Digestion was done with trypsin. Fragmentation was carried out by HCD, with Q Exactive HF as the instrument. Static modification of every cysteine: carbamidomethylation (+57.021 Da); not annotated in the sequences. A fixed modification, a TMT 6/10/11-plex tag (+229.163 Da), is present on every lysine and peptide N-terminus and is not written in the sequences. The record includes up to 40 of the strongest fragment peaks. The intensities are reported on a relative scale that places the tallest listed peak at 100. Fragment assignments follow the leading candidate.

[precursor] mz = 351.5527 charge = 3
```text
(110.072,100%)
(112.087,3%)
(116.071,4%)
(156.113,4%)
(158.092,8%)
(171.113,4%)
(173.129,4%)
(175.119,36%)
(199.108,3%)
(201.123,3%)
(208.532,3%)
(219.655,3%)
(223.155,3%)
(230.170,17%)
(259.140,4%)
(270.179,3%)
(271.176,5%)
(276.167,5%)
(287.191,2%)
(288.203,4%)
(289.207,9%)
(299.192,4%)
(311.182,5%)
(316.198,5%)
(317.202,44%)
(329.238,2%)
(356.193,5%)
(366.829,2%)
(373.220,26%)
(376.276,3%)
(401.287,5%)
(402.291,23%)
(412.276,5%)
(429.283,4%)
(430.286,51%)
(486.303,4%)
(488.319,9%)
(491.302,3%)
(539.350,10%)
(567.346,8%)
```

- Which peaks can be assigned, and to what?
  y1 +R = 175.119, y2 +T = 276.167, y3 +P = 373.220, y4 +I = 486.303, b1 +S = 317.202, b2 +L = 430.286, b3 +H = 567.346, y1-NH3 = 158.092, y2-NH3 = 259.140, y3-NH3 = 356.193, b2-H2O = 412.276, a1 = 289.207, a2 = 402.291, a3 = 539.350, internal PT-CO = 171.113, internal PT = 199.108, imm H = 110.072, imm R-NH3 = 112.087, tag ion = 230.170

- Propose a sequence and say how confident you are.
  SLHIPTR, probability 99%

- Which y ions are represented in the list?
  y1, y2, y3 and y4.